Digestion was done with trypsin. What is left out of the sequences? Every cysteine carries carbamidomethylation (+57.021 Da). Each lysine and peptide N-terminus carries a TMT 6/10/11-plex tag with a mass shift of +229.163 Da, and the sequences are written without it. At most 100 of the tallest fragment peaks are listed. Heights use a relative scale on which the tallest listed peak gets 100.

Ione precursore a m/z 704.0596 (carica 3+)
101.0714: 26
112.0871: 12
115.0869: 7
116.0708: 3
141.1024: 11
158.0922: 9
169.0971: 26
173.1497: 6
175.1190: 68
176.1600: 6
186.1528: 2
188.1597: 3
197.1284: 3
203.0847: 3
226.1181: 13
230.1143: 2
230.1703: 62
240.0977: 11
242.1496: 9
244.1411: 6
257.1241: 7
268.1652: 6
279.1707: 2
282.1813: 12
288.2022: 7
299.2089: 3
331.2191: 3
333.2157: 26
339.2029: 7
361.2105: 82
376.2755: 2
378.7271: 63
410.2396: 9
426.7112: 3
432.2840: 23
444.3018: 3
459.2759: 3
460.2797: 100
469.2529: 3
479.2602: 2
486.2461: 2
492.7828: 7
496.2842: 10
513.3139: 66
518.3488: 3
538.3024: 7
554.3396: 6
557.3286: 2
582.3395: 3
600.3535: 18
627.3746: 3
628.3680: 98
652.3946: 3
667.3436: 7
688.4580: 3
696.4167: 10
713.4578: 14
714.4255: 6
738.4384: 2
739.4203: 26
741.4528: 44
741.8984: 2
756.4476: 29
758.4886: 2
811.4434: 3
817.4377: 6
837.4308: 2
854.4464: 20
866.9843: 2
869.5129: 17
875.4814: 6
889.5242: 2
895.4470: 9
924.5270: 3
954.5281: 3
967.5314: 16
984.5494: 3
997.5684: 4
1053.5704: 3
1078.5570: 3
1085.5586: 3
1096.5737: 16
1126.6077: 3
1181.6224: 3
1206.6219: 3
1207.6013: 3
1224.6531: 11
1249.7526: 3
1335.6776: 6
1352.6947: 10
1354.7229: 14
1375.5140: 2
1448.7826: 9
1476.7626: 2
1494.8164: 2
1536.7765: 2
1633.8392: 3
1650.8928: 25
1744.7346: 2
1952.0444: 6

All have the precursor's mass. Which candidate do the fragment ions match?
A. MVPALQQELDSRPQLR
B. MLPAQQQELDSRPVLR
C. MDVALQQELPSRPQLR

A. Ion matches (b and y): 19 for A, 4 for B and 8 for C.

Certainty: very strong, 99%
Fragment ions: {"b2": 460.28, "b4": 628.37, "b1": 361.21, "y1": 175.12, "y4": 513.31, "y6++": 378.73, "intact tag": 230.17, "b5": 741.45, "y6": 756.45, "imm Q": 101.07, "a1": 333.22, "internal PA": 169.10, "y6-NH3": 739.42, "y14": 1650.89, "a2": 432.28, "y7-NH3": 854.45, "b6": 869.51, "y8-NH3": 967.53, "y9-NH3": 1096.57, "b10": 1354.72, "a5": 713.46, "internal PQ": 226.12, "imm R-NH3": 112.09, "internal PAL": 282.18, "internal PA-CO": 141.10, "y4-NH3": 496.28, "y11-NH3": 1352.69, "internal PALQ": 410.24, "internal LQ": 242.15, "y1-NH3": 158.09, "y8++": 492.78, "y2": 288.20, "internal PQL": 339.20, "internal QQ": 257.12, "internal PALQQE": 667.34, "y15++": 875.48, "internal VPA": 268.17, "internal SR": 244.14, "y14-NH3++": 817.44, "b7": 997.57, "internal SRPQ": 469.25, "y5-NH3": 652.39, "b8": 1126.61, "internal VP": 197.13, "y8": 984.55, "b3": 557.33, "y12++": 741.90, "y6-H2O": 738.44}